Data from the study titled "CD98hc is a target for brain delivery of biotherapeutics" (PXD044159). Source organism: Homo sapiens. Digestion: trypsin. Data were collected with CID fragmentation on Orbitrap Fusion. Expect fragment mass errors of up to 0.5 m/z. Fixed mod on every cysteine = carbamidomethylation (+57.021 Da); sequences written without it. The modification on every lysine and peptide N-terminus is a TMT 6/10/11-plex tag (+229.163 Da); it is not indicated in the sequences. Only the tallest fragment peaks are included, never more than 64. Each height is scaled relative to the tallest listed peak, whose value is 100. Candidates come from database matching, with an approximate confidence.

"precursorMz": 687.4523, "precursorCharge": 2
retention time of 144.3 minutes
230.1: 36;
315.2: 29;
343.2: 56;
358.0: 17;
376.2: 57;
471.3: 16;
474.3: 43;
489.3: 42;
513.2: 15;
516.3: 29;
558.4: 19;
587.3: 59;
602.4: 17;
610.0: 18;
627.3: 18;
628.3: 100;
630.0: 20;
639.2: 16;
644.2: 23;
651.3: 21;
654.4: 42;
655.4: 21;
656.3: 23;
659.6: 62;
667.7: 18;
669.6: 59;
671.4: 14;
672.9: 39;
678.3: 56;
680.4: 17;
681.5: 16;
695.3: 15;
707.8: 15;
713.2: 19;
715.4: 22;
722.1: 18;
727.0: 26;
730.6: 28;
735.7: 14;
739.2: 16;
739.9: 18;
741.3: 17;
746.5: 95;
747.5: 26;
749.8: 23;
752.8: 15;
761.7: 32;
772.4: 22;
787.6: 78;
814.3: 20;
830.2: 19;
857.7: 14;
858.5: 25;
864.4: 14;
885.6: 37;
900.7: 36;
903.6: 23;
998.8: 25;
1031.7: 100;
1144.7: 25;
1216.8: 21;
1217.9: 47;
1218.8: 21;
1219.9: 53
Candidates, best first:
* IMLGAGLIK (confidence 0.99)
Mods: only the fixed ones
Calculated monoisotopic mass: 1372.8882 Da
Precursor error: +1.4 ppm
Matched intensity: 40%
Bonds covered: 8 of 8
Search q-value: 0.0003
Source protein: Lipase maturation factor 1 (LMF1, Q96S06)
Observed mass: 1372.890 Da
Order not fixed by the main ion series: none
Peak assignments: 376.2 = y(1) | 489.3 = y(2) | 602.4 = y(3) | 659.6 = y(4) | 730.6 = y(5) | 787.6 = y(6) | 900.7 = y(7) | 1031.7 = y(8) | 516.3 = y(8)^2+ | 343.2 = b(1) | 474.3 = b(2) | 587.3 = b(3) | 715.4 = b(5) | 772.4 = b(6) | 885.6 = b(7) | 998.8 = b(8) | 315.2 = a(1) | 678.3 = precursor-18^2+